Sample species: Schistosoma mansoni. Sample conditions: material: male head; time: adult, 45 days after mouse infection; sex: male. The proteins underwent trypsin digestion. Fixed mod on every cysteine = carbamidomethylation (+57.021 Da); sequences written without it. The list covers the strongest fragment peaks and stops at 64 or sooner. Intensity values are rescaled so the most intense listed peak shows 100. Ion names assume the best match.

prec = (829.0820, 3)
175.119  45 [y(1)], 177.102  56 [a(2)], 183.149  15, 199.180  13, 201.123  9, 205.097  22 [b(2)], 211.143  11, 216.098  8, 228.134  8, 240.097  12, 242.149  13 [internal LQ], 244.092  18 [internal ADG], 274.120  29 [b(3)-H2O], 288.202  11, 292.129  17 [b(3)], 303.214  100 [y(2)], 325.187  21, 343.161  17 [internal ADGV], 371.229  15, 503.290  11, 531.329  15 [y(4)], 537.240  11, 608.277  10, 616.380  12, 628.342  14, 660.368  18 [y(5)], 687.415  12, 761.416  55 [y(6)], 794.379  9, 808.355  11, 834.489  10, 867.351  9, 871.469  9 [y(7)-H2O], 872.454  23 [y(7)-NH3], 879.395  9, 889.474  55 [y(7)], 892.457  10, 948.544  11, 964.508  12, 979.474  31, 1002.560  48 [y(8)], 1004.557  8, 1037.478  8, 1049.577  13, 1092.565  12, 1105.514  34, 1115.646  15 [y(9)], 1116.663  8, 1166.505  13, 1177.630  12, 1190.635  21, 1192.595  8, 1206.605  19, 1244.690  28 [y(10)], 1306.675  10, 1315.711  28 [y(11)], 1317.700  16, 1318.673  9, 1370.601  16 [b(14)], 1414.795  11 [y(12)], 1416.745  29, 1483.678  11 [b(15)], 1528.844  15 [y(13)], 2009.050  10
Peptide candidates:
1) GFSADGVEGHNVAELLQTELDKR - firm
Modified residues: none; Molecular formula: C106H169N31O38; Calculated monoisotopic mass: 2484.2245 Da; Mass error: -0.1 ppm; Matched intensity: 55%; Bonds covered: 14 of 22; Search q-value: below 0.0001; Source protein: Hexokinase (Q26609); Taxon: Schistosoma mansoni